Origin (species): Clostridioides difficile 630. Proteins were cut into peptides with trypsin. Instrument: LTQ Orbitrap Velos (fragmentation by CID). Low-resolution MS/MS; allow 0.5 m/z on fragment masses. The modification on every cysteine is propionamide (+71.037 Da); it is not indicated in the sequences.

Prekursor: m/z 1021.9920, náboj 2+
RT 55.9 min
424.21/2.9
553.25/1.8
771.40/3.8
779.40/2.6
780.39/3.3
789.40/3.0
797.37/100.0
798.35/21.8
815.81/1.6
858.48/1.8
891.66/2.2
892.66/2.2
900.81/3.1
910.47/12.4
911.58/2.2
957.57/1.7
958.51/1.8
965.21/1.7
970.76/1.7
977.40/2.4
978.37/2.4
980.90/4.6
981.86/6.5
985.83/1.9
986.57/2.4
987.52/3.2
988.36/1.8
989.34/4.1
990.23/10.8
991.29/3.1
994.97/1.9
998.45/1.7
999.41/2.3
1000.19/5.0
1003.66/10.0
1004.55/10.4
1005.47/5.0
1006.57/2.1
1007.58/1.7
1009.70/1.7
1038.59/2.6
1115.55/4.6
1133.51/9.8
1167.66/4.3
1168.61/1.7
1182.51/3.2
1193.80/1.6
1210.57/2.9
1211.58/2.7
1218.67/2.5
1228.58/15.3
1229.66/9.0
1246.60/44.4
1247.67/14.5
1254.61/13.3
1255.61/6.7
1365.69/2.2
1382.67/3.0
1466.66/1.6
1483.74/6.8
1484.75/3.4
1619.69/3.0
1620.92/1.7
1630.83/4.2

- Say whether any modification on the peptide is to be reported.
  Modified: yes (oxidation on M5).

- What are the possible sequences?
  IEGIM(+15.99)TQSEQIPFENYK (prob. 99%)

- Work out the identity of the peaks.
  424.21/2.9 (y3)
553.25/1.8 (y4)
771.40/3.8 (b7-H2O)
779.40/2.6 (y6-H2O)
780.39/3.3 (y6-NH3)
789.40/3.0 (b7)
797.37/100.0 (y6)
798.35/21.8 (y6 13C)
815.81/1.6 (unknown)
858.48/1.8 (unknown)
891.66/2.2 (unknown)
892.66/2.2 (unknown)
900.81/3.1 (unknown)
910.47/12.4 (y7)
911.58/2.2 (y7 13C)
957.57/1.7 (unknown)
958.51/1.8 (unknown)
965.21/1.7 (unknown)
970.76/1.7 (unknown)
977.40/2.4 (a9)
978.37/2.4 (unknown)
980.90/4.6 (unknown)
981.86/6.5 (unknown)
985.83/1.9 (unknown)
986.57/2.4 (unknown)
987.52/3.2 (b9-H2O)
988.36/1.8 (unknown)
989.34/4.1 (unknown)
990.23/10.8 (unknown)
991.29/3.1 (unknown)
994.97/1.9 (unknown)
998.45/1.7 (unknown)
999.41/2.3 (unknown)
1000.19/5.0 (unknown)
1003.66/10.0 (unknown)
1004.55/10.4 (unknown)
1005.47/5.0 (b9)
1006.57/2.1 (b9 13C)
1007.58/1.7 (unknown)
1009.70/1.7 (unknown)
1038.59/2.6 (y8)
1115.55/4.6 (b10-H2O)
1133.51/9.8 (b10)
1167.66/4.3 (y9)
1168.61/1.7 (y9 13C)
1182.51/3.2 (unknown)
1193.80/1.6 (unknown)
1210.57/2.9 (unknown)
1211.58/2.7 (unknown)
1218.67/2.5 (a11)
1228.58/15.3 (b11-H2O)
1229.66/9.0 (b11-H2O 13C)
1246.60/44.4 (b11)
1247.67/14.5 (b11 13C)
1254.61/13.3 (y10)
1255.61/6.7 (y10 13C)
1365.69/2.2 (y11-NH3)
1382.67/3.0 (y11)
1466.66/1.6 (unknown)
1483.74/6.8 (y12)
1484.75/3.4 (y12 13C)
1619.69/3.0 (b14)
1620.92/1.7 (unknown)
1630.83/4.2 (y13)

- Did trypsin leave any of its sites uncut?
  Zero missed sites.